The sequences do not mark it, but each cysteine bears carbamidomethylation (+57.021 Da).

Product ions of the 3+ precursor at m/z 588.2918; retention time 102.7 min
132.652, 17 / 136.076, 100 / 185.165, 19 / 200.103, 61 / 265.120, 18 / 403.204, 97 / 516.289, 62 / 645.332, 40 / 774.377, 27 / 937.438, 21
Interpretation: AQIEGEVVYEELGNGR, strong, 90%
Modifications: none | Molecular formula: C75H119N21O28 | Calculated monoisotopic mass: 1761.8533 Da | Error: +0.1 ppm | Explained intensity: 88% | Backbone bonds with an ion: 6 of 15 | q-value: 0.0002 | From protein: Acetyl-CoA carboxylase (pod-2, H2L0M0) | Location: 1629-1644 | Precursor neutral mass: 1761.854 Da
Annotated peaks:
136.076,immonium Y
200.103,b2
403.204,y4
516.289,y5
645.332,y6
774.377,y7
937.438,y8

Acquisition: The specimen is from Caenorhabditis elegans. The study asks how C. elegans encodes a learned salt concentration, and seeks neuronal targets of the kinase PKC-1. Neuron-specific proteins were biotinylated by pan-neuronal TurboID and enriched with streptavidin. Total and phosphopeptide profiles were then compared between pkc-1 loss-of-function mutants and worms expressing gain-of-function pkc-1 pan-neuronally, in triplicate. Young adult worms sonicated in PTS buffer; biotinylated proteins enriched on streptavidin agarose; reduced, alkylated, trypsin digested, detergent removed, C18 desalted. Recorded for this sample: material: whole animals, neuronal proteins labelled by TurboID; genotype: pkc-1(nj3) loss of function; pan-neuronal TurboID; time: young adult; extract: streptavidin-enriched proteins, total peptides. Peptides were generated by digestion with trypsin. Instrument used: Q Exactive HF. Fragmentation used: HCD.